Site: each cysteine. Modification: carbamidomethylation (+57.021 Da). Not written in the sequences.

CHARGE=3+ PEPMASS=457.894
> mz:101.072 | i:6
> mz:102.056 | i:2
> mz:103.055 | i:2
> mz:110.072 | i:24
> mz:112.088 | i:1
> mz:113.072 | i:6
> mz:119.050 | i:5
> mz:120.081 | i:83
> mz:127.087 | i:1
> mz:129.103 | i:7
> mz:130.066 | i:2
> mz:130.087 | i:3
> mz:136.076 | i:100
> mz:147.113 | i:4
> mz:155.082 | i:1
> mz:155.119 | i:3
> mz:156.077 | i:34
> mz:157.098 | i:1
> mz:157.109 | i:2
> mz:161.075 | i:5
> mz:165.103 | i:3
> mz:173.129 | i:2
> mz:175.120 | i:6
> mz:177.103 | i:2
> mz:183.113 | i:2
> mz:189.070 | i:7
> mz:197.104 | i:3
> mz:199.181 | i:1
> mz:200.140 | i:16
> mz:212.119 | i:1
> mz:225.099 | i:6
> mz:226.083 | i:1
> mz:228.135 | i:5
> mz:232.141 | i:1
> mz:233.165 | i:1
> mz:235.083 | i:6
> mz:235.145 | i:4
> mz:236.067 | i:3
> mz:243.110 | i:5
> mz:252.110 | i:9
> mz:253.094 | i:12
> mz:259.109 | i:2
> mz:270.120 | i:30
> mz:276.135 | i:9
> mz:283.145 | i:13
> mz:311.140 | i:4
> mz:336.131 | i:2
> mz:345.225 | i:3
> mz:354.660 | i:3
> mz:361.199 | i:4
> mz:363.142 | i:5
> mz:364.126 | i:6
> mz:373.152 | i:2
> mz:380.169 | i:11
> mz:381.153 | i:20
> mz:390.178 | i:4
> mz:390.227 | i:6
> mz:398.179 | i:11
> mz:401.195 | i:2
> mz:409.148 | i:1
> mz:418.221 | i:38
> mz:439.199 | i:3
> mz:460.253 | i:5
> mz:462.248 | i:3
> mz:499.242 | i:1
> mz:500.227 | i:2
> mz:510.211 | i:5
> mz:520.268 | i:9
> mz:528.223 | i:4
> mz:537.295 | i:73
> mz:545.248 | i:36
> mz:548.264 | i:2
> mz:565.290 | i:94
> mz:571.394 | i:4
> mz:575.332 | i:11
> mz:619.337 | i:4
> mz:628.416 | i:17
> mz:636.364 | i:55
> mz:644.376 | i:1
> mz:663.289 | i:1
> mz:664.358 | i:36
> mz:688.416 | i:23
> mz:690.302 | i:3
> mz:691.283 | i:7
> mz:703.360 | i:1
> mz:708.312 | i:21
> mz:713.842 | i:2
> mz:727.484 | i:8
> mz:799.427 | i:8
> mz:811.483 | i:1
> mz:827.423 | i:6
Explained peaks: [(101.072, "imm Q"), (110.072, "imm H"), (112.088, "imm R-NH3"), (120.081, "imm F"), (136.076, "imm Y"), (156.077, "y1"), (197.104, "b2-NH3"), (243.110, "internal QN"), (252.110, "y2-H2O"), (253.094, "y2-NH3"), (270.120, "y2"), (276.135, "internal FQ"), (283.145, "b5^2"), (311.140, "internal YF"), (354.660, "y5^2"), (361.199, "b3"), (380.169, "y3-H2O"), (381.153, "y3-NH3"), (390.178, "internal FQN"), (390.227, "a4"), (398.179, "y3"), (401.195, "b4-NH3"), (418.221, "b4"), (439.199, "internal YFQ"), (528.223, "y4-NH3"), (537.295, "a5"), (545.248, "y4"), (548.264, "b5-NH3"), (565.290, "b5"), (636.364, "a6"), (664.358, "b6"), (691.283, "y5-NH3"), (708.312, "y5"), (799.427, "a7"), (827.423, "b7")]
Proposed peptides:
1. RGFGFVYFQNH, probability 0.99
Modifications: none
Chemical formula: C66H86N18O15
Calculated monoisotopic mass: 1370.6520 Da
Bond coverage: 8 of 10
Stretches of unproven order: R1-F3

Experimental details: The biological source of the sample is Homo sapiens. Sample details: strain: HEK293; material: cells; fraction: 12. The experiment used HCD for fragmentation.